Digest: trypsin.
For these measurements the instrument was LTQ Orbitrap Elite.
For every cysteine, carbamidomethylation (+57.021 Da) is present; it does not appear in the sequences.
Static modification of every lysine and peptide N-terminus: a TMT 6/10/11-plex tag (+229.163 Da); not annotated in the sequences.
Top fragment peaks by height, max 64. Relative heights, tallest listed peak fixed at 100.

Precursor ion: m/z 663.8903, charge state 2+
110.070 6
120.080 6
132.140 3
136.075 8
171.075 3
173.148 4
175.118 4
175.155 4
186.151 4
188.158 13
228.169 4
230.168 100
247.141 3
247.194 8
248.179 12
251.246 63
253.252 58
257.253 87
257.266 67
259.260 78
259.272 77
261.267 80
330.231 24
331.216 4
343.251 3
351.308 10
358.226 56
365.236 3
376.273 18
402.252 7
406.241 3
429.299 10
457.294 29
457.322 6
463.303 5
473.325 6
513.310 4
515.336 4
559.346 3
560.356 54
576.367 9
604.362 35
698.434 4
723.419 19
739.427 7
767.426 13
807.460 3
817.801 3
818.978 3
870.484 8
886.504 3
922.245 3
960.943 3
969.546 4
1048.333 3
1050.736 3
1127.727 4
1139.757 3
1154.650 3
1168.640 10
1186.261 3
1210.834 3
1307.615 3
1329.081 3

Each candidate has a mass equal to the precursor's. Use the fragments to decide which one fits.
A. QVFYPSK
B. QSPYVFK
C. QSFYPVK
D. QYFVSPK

QVFYPSK, choice A.

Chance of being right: 0.99
Peak assignments: imm(F) (120.080), imm(Y) (136.075), tag ion (230.168), a1 (330.231), b1 (358.226), y1 (376.273), a2 (429.299), b2 (457.294), y2 (463.303), y3 (560.356), a3 (576.367), b3 (604.362), y4 (723.419), a4 (739.427), b4 (767.426), y5 (870.484), y6 (969.546)